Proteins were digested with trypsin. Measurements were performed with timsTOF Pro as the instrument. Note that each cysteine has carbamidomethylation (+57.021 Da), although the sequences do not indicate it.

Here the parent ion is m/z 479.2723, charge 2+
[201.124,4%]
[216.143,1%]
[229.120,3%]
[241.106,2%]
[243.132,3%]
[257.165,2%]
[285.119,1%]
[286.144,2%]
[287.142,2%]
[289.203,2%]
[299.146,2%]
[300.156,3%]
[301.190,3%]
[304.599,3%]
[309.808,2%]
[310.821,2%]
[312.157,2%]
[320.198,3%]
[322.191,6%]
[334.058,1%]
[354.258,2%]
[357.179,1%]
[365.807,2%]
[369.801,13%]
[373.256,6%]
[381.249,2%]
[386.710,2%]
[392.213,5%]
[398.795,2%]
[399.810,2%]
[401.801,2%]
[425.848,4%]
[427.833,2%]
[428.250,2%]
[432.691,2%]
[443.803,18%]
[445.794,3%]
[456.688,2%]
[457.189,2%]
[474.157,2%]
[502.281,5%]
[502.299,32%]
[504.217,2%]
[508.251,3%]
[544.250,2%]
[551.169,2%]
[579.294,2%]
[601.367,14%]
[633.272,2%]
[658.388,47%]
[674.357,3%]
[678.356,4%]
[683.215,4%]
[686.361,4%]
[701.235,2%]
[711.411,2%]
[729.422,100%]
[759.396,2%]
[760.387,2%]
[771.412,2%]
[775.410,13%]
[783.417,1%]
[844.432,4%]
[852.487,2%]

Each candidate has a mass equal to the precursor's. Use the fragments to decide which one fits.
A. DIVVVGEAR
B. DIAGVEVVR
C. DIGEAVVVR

B; DIAGVEVVR. The counts of b and y ions that match are 3 for A, 10 for B and 5 for C.

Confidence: 99%
Marked peaks: 201.124 [a(2)], 229.120 [b(2)], 257.165 [y(2)-NH3], 300.156 [b(3)], 301.190 [y(5)++], 357.179 [b(4)], 373.256 [y(3)], 502.299 [y(4)], 601.367 [y(5)], 658.388 [y(6)], 711.411 [y(7)-H2O], 729.422 [y(7)], 783.417 [b(8)]